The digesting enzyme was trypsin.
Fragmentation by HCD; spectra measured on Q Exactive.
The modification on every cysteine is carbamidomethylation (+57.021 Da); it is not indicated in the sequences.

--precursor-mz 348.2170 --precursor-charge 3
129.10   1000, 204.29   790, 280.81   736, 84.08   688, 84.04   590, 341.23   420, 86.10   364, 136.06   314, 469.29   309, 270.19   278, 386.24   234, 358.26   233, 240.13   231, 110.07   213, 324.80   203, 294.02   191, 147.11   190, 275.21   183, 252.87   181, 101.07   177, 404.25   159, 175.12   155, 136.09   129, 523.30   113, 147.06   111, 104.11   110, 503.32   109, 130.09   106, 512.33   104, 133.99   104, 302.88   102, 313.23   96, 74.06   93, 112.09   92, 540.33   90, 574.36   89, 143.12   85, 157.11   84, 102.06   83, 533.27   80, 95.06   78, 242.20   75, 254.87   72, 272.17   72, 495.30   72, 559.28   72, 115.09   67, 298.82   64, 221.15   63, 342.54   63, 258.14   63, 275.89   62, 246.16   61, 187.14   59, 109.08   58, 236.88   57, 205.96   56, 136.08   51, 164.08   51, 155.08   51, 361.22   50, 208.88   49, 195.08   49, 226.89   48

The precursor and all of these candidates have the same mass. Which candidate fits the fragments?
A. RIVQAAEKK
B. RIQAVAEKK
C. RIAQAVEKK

C
A count of matched b and y ions gives 5 for A, 7 for B and 10 for C.

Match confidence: 99%
Assignments:
74.06,y1(2+)
84.04,imm. E-18
84.08,imm. K-17
86.10,imm. L/I
101.07,imm. Q
102.06,imm. E
112.09,imm. R-17
129.10,y1-18
130.09,y1-17
147.11,y1
242.20,a2
270.19,b2
275.21,y2
313.23,a3
341.23,b3
342.54,precursor-17(3+)
386.24,y3-18
404.25,y3
469.29,b4
503.32,y4
512.33,a5
523.30,b5-17
540.33,b5
574.36,y5